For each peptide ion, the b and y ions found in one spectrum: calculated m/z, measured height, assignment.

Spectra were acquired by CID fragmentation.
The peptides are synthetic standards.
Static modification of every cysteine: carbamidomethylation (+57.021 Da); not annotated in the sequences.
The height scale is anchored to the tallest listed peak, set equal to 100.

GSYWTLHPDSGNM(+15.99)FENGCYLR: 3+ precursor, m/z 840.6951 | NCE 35
Mz 288.203 Int 7 [y2] | Mz 308.124 Int 3 [b3] | Mz 391.684 Int 6 [y6^2+] | Mz 423.201 Int 4 [b7^2+] | Mz 451.266 Int 21 [y3] | Mz 456.206 Int 4 [y7^2+] | Mz 471.727 Int 3 [b8^2+] | Mz 494.203 Int 13 [b4] |
Mz 529.740 Int 13 [y8^2+] | Mz 572.757 Int 7 [b10^2+] | Mz 595.251 Int 12 [b5] | Mz 601.267 Int 4 [b11^2+] | Mz 603.258 Int 25 [y9^2+] | Mz 611.297 Int 16 [y4] | Mz 658.289 Int 9 [b12^2+] | Mz 660.279 Int 16 [y10^2+] |
Mz 668.318 Int 81 [y5] | Mz 688.790 Int 15 [y11^2+] | Mz 708.335 Int 24 [b6] | Mz 731.806 Int 100 [b13^2+] | Mz 782.361 Int 96 [y6] | Mz 789.819 Int 7 [y13^2+] | Mz 805.341 Int 64 [b14^2+] | Mz 845.394 Int 9 [b7] |
Mz 869.862 Int 46 [b15^2+] | Mz 906.875 Int 61 [y15^2+] | Mz 911.404 Int 76 [y7] | Mz 926.883 Int 54 [b16^2+] | Mz 942.447 Int 10 [b8] | Mz 955.394 Int 12 [b17^2+] | Mz 963.417 Int 43 [y16^2+] | Mz 1013.941 Int 46 [y17^2+] |
Mz 1035.409 Int 98 [b18^2+] | Mz 1057.474 Int 24 [b9] | Mz 1058.472 Int 61 [y8] | Mz 1106.981 Int 88 [y18^2+] | Mz 1116.941 Int 15 [b19^2+] | Mz 1144.506 Int 13 [b10] | Mz 1173.483 Int 28 [b20^2+] | Mz 1188.512 Int 21 [y19^2+] |
Mz 1201.527 Int 4 [b11] | Mz 1205.508 Int 4 [y9] | Mz 1315.570 Int 13 [b12] | Mz 1319.551 Int 3 [y10] | Mz 1376.572 Int 3 [y11] | Mz 1462.606 Int 7 [b13] | Mz 1463.604 Int 6 [y12] | Mz 1609.674 Int 1 [b14]

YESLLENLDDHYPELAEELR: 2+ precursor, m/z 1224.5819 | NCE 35
Mz 417.246 Int 2 [y3] | Mz 546.288 Int 3 [y4] | Mz 617.325 Int 7 [y5] | Mz 730.409 Int 11 [y6] | Mz 735.356 Int 1 [b6] | Mz 849.399 Int 1 [b7] | Mz 857.408 Int 6 [y14^2+] | Mz 859.452 Int 3 [y7] |
Mz 921.929 Int 3 [y15^2+] | Mz 956.505 Int 100 [y8] | Mz 962.483 Int 3 [b8] | Mz 978.471 Int 9 [y16^2+] | Mz 1035.013 Int 2 [y17^2+] | Mz 1077.510 Int 4 [b9] | Mz 1078.529 Int 24 [y18^2+] | Mz 1119.568 Int 32 [y9] |
Mz 1143.050 Int 1 [y19^2+] | Mz 1192.537 Int 5 [b10] | Mz 1256.627 Int 29 [y10] | Mz 1329.596 Int 18 [b11] | Mz 1371.654 Int 24 [y11] | Mz 1486.681 Int 17 [y12] | Mz 1492.659 Int 42 [b12] | Mz 1599.765 Int 7 [y13] |
Mz 1713.808 Int 11 [y14] | Mz 1718.754 Int 4 [b14] | Mz 1831.839 Int 4 [b15] | Mz 1842.850 Int 5 [y15] | Mz 1902.876 Int 3 [b16] | Mz 1955.935 Int 2 [y16]

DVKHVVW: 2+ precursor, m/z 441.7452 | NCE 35
Mz 205.097 Int 51 [y1] | Mz 215.103 Int 5 [b2] | Mz 240.632 Int 1 [b4^2+] | Mz 290.166 Int 2 [b5^2+] | Mz 304.166 Int 15 [y2] | Mz 334.698 Int 5 [y5^2+] | Mz 339.700 Int 11 [b6^2+] | Mz 343.198 Int 1 [b3] |
Mz 384.232 Int 20 [y6^2+] | Mz 403.234 Int 2 [y3] | Mz 480.257 Int 1 [b4] | Mz 540.293 Int 4 [y4] | Mz 579.325 Int 21 [b5] | Mz 668.388 Int 17 [y5] | Mz 678.393 Int 100 [b6]

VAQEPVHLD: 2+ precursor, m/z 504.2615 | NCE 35
Mz 171.113 Int 8 [b2] | Mz 247.129 Int 3 [y2] | Mz 290.658 Int 18 [y5^2+] | Mz 299.171 Int 12 [b3] | Mz 381.201 Int 2 [b7^2+] | Mz 384.188 Int 9 [y3] | Mz 419.209 Int 100 [y7^2+] | Mz 428.214 Int 27 [b4] |
Mz 437.743 Int 12 [b8^2+] | Mz 454.727 Int 13 [y8^2+] | Mz 483.256 Int 10 [y4] | Mz 580.309 Int 53 [y5] | Mz 624.335 Int 6 [b6] | Mz 709.352 Int 40 [y6] | Mz 761.394 Int 4 [b7] | Mz 837.410 Int 22 [y7] |
Mz 908.447 Int 7 [y8]

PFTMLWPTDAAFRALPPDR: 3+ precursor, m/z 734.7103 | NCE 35
Mz 245.128 Int 3 [b2] | Mz 346.176 Int 7 [b3] | Mz 477.217 Int 5 [b4] | Mz 484.251 Int 3 [y4] | Mz 521.793 Int 2 [y9^2+] | Mz 557.312 Int 13 [y10^2+] | Mz 590.301 Int 14 [b5] | Mz 614.825 Int 2 [y11^2+] |
Mz 665.349 Int 3 [y12^2+] | Mz 668.373 Int 1 [y6] | Mz 713.875 Int 81 [y13^2+] | Mz 776.380 Int 13 [b6] | Mz 806.915 Int 100 [y14^2+] | Mz 859.940 Int 2 [b15^2+] | Mz 863.457 Int 33 [y15^2+] | Mz 928.977 Int 19 [y16^2+] |
Mz 971.542 Int 1 [y8] | Mz 979.501 Int 50 [y17^2+] | Mz 1014.506 Int 2 [b18^2+] | Mz 1053.036 Int 6 [y18^2+]

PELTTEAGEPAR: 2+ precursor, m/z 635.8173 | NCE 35
Mz 227.103 Int 39 [b2] | Mz 246.156 Int 5 [y2] | Mz 300.659 Int 8 [y6^2+] | Mz 340.187 Int 32 [b3] | Mz 343.209 Int 58 [y3] | Mz 365.180 Int 5 [y7^2+] | Mz 415.704 Int 3 [y8^2+] | Mz 441.234 Int 21 [b4] |
Mz 466.228 Int 3 [y9^2+] | Mz 472.251 Int 18 [y4] | Mz 522.770 Int 11 [y10^2+] | Mz 529.273 Int 84 [y5] | Mz 542.282 Int 37 [b5] | Mz 587.291 Int 8 [y11^2+] | Mz 600.310 Int 100 [y6] | Mz 671.325 Int 26 [b6] |
Mz 729.353 Int 55 [y7] | Mz 742.362 Int 26 [b7] | Mz 799.383 Int 11 [b8] | Mz 830.400 Int 71 [y8] | Mz 928.426 Int 39 [b9] | Mz 931.448 Int 79 [y9] | Mz 1025.479 Int 5 [b10] | Mz 1044.532 Int 76 [y10] |
Mz 1096.516 Int 8 [b11] | Mz 1173.575 Int 11 [y11]

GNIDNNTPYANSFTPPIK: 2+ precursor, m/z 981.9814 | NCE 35
Mz 357.250 Int 2 [y3] | Mz 454.302 Int 42 [y4] | Mz 514.226 Int 2 [b5] | Mz 555.350 Int 8 [y5] | Mz 628.269 Int 3 [b6] | Mz 668.351 Int 1 [y12^2+] | Mz 702.419 Int 3 [y6] | Mz 729.316 Int 14 [b7] |
Mz 782.394 Int 2 [y14^2+] | Mz 789.451 Int 11 [y7] | Mz 839.907 Int 3 [y15^2+] | Mz 896.449 Int 3 [y16^2+] | Mz 903.493 Int 15 [y8] | Mz 974.531 Int 5 [y9] | Mz 1060.469 Int 3 [b10] | Mz 1137.594 Int 3 [y10] |
Mz 1174.512 Int 3 [b11] | Mz 1234.647 Int 100 [y11] | Mz 1335.694 Int 16 [y12] | Mz 1408.613 Int 3 [b13] | Mz 1449.737 Int 6 [y13] | Mz 1509.661 Int 16 [b14] | Mz 1563.780 Int 3 [y14] | Mz 1678.807 Int 2 [y15] |
Mz 1816.850 Int 2 [b17]